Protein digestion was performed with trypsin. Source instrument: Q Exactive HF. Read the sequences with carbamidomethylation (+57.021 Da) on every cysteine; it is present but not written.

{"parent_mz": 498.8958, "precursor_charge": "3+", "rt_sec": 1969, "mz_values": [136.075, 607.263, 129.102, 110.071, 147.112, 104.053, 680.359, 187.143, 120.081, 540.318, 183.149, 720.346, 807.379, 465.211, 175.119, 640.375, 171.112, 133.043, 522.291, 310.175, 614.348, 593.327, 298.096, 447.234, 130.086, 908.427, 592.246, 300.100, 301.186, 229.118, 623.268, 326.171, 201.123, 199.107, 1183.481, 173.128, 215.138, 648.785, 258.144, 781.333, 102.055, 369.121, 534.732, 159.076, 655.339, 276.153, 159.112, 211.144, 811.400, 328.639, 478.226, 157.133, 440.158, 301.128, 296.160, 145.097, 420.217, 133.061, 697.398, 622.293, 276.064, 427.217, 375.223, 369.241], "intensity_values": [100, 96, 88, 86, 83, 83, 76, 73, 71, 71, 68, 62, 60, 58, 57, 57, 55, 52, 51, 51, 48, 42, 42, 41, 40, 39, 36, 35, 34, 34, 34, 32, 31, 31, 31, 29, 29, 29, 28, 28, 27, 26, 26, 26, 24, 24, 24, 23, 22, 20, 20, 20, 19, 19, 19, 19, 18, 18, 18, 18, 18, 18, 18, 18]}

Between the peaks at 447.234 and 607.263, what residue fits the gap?
gap=160.029; residue=cysteine (C) with carbamidomethylation; residue mass=160.031

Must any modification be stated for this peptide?
Negative.

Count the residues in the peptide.
Its length is 12 residues.

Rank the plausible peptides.
TPLDCTSLCHYK (confidence 0.99)

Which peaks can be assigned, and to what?
imm H at 110.071, y1-H2O at 129.102, y1-NH3 at 130.086, imm C(cam) at 133.043, imm Y at 136.075, y1 at 147.112, a2 at 171.112, b2 at 199.107, y2 at 310.175, int. PLD at 326.171, b4 at 427.217, y3 at 447.234, y11^3 at 465.211, y8^2 at 534.732, y9^2 at 592.246, y4 at 607.263, y10^2 at 648.785, y5 at 720.346, y6 at 807.379, y7 at 908.427, y9 at 1183.481